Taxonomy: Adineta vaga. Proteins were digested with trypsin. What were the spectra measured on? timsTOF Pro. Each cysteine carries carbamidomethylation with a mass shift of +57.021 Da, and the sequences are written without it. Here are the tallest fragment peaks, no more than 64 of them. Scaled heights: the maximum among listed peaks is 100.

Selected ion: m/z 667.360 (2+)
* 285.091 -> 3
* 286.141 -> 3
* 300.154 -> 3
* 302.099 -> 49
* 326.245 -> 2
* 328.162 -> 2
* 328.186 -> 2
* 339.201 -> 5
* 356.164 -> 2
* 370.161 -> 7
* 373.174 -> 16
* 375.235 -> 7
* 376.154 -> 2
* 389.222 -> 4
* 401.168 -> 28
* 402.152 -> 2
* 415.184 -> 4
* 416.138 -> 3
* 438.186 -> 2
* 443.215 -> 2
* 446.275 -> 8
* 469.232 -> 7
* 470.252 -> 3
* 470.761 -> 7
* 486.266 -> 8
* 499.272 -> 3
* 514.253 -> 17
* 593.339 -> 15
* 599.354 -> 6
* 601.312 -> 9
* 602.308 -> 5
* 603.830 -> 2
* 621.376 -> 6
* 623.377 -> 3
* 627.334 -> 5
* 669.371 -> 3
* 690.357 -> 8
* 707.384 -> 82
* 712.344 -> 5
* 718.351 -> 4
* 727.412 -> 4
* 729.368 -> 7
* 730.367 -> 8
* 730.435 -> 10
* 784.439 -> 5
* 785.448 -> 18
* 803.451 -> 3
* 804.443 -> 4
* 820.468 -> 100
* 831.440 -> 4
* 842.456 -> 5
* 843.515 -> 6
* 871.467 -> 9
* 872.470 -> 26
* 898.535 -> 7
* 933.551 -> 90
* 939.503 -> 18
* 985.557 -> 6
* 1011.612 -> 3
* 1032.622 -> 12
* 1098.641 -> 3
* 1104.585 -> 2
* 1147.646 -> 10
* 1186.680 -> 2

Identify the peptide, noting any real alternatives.
DADVLINFASLR (prob. 0.99)

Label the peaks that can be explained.
286.14 = int(ADV); 302.10 = b3+; 326.25 = int(VLI); 328.19 = int(DVL); 373.17 = a4+; 375.24 = y3+; 401.17 = b4+; 446.28 = y4+; 514.25 = b5+; 593.34 = y5+; 627.33 = b6+; 690.36 = y6-NH3+; 707.38 = y6+; 820.47 = y7+; 933.55 = y8+; 1032.62 = y9+; 1147.65 = y10+